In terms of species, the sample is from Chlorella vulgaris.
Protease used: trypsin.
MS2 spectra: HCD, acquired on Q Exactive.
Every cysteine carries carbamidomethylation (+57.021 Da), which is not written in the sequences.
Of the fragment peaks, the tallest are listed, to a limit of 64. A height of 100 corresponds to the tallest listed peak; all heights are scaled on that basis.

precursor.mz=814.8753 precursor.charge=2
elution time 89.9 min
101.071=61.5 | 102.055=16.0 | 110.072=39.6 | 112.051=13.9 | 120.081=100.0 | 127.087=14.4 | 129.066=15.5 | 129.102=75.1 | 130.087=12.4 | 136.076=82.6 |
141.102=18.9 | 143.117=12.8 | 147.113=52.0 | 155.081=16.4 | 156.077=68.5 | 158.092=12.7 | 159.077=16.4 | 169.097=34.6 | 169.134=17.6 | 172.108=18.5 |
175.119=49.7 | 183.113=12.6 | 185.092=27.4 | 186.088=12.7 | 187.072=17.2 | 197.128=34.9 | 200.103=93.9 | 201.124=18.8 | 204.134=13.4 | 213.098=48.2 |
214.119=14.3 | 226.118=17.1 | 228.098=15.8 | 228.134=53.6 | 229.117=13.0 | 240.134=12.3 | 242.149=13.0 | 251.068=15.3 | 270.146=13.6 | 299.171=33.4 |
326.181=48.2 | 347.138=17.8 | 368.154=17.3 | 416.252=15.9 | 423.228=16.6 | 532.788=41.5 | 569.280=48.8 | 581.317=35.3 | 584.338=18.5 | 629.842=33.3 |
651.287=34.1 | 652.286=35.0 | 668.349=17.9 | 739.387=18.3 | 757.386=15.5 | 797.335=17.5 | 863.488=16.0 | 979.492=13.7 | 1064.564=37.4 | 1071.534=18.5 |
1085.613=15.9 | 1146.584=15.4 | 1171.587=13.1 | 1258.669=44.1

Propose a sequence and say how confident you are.
* AGAM(+15.99)NSGDGIAVGWLGH - firm, 99%

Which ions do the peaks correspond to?
101.07 a2 | 110.07 H immonium | 129.07 b2 | 156.08 y1 | 172.11 a3 | 200.10 b3 | 213.10 y2 | 228.13 internal AVG | 242.15 internal GIA | 326.18 y3 | 347.14 b4 | 569.28 y5 | 668.35 y6 | 739.39 y7

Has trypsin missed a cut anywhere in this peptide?
No, none.

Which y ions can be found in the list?
y1, y2, y3, y5, y6 and y7.

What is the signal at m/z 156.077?
m/z 156.077 corresponds to y1, i.e. the last residue (H), charge 1+.